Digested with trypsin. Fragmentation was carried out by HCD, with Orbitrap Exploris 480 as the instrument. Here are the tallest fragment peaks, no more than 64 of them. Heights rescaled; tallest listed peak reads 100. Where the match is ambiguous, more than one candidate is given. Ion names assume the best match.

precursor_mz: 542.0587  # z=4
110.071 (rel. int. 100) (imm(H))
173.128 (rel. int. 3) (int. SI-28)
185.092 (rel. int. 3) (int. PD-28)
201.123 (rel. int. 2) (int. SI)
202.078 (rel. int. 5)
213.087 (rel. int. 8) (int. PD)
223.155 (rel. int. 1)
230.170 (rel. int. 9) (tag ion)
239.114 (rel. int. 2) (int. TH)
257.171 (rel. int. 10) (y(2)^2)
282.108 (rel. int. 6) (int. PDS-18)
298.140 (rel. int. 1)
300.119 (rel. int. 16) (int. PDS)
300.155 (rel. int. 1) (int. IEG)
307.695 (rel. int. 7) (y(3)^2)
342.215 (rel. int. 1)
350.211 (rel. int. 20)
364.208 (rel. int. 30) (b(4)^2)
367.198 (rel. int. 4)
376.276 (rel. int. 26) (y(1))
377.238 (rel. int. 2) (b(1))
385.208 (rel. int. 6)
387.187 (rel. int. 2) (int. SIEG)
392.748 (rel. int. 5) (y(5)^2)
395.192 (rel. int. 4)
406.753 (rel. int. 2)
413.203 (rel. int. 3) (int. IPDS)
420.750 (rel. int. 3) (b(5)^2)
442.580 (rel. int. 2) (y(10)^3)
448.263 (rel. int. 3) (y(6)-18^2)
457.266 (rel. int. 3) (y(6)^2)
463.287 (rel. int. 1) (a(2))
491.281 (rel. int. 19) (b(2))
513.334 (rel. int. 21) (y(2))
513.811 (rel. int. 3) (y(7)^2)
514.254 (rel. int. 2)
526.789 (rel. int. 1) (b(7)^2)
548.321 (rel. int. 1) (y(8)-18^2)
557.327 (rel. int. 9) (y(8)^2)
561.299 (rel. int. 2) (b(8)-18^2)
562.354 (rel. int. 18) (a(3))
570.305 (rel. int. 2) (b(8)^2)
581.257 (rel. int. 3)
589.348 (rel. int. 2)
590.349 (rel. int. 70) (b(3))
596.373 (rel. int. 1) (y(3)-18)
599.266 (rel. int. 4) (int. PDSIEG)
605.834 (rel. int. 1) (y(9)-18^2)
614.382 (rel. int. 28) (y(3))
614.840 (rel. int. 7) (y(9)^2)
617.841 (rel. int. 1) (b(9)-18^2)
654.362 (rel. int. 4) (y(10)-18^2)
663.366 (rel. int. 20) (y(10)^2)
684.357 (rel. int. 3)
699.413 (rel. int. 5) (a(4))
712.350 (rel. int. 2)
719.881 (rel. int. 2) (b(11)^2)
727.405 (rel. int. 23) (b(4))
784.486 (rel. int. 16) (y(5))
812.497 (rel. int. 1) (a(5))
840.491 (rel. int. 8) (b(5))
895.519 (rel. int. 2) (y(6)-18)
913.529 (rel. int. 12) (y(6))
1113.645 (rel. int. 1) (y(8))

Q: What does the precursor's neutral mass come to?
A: The m/z less the proton mass (1.00728), all multiplied by 4, is 2164.206 Da.

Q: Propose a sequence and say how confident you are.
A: [TMT6plex]-FNVHIPDSIEGITHK[TMT6plex]
Confidence in the match: near certain

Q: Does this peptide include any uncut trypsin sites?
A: No site was missed.

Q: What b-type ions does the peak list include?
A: b1, b2, b3, b4, b5, b7, b8 and b11.